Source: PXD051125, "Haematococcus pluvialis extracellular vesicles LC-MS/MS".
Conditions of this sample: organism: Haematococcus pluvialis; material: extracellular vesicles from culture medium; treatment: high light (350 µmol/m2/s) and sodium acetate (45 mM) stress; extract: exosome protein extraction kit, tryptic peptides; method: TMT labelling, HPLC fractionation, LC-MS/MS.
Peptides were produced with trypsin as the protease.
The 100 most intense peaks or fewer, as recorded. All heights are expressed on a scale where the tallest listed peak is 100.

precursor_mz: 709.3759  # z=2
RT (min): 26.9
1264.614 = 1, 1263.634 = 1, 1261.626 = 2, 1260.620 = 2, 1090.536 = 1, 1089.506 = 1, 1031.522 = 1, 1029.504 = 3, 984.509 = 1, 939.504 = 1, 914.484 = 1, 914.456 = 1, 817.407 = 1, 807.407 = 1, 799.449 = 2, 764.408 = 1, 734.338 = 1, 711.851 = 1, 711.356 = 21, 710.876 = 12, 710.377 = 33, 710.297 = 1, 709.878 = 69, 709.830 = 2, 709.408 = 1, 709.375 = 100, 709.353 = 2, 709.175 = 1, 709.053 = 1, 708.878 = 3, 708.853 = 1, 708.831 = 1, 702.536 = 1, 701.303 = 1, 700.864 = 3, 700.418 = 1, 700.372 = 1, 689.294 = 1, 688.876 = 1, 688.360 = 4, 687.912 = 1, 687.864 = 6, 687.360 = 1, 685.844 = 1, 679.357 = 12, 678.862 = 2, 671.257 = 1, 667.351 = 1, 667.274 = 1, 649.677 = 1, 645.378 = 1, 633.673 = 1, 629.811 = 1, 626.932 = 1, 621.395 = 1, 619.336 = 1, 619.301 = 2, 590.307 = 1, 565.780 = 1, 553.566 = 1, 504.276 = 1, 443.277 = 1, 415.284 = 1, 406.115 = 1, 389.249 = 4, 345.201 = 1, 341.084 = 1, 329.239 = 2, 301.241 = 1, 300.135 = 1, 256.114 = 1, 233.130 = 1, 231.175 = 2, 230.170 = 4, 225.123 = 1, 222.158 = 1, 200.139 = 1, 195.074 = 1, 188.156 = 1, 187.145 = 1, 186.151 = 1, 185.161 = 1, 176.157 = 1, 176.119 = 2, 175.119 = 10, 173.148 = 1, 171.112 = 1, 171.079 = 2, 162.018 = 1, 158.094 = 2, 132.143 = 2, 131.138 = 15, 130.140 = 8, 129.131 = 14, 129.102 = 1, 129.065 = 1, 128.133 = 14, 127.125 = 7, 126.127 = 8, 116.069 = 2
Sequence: [TMT6plex]-VNLQDDDTLR [very high]
Modified residues: a TMT 6/10/11-plex tag on the N-terminus | Formula: C56[13C]4H101N16[15N]O22 | Monoisotopic mass: 1416.7412 Da | Error: -2.8 ppm | Explained intensity: 74% | Bonds covered: 7 of 9 | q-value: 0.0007 | Order not fixed by the main ion series: L3-Q4, T8-L9
Annotated peaks: 126.127 = reporter ion, 127.125 = reporter ion, 128.133 = reporter ion, 129.131 = reporter ion, 130.140 = reporter ion, 131.138 = reporter ion, 132.143 = reporter ion 13C, 158.094 = y1-NH3, 175.119 = y1, 230.170 = intact tag, 231.175 = intact tag 13C, 301.241 = a1, 329.239 = b1, 389.249 = y3, 415.284 = a2, 443.277 = b2, 504.276 = y4, 619.301 = y5, 700.372 = parent-H2O²⁺, 700.864 = parent-NH3²⁺, 709.375 = parent²⁺, 709.878 = parent²⁺ 13C, 710.377 = parent²⁺ 13C2, 710.876 = parent²⁺ 13C3, 734.338 = y6, 799.449 = b5, 914.484 = b6, 1029.504 = b7, 1089.506 = y9